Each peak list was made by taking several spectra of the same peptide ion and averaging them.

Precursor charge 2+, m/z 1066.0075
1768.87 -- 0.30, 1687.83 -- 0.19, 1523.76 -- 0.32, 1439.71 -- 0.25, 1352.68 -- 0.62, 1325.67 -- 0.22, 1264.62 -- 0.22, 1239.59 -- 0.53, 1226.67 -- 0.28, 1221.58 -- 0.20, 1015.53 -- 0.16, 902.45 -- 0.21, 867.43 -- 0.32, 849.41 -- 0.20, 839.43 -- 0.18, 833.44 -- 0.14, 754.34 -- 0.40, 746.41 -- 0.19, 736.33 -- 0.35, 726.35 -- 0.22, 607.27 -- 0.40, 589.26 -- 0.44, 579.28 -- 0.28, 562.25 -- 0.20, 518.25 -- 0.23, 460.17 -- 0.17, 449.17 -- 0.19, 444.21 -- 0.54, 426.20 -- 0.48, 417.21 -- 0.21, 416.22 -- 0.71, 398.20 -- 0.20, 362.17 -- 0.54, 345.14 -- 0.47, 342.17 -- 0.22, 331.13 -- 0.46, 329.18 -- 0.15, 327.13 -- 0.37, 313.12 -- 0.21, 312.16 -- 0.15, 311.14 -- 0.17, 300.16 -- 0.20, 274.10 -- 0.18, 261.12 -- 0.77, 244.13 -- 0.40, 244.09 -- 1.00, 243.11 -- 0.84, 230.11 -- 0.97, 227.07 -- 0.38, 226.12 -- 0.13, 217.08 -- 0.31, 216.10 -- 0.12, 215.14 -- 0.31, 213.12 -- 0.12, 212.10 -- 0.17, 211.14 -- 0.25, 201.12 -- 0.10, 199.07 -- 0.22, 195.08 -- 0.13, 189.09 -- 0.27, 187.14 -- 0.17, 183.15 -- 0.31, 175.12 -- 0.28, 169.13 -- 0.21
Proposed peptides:
  SGEGLYFIDKELSTLDTQN(deam) - 0.99
PTMs: deamidation on N19 | Formula: C93H143N21O36 | Matched intensity: 46% | Cleavages seen: 10 of 18 | Source protein: Bacterial non-heme ferritin (ftnA, P0A998) | Species: Escherichia coli
Matched peaks: y2-H2O = 244.09 | b3 = 274.10 | EGL internal = 300.16 | b4-H2O = 313.12 | b4 = 331.13 | y3-H2O = 345.14 | a5 = 416.22 | STLD internal = 417.21 | b5-H2O = 426.20 | b5 = 444.21 | y4-H2O = 460.17 | a6 = 579.28 | b6-H2O = 589.26 | b6 = 607.27 | a7 = 726.35 | b7-H2O = 736.33 | b7 = 754.34 | a8 = 839.43 | b8-H2O = 849.41 | b8 = 867.43 | b11-H2O = 1221.58 | b11 = 1239.59 | b12 = 1352.68 | b13 = 1439.71 | b16 = 1768.87

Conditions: The sample is from Escherichia coli. How were the ions fragmented? By HCD.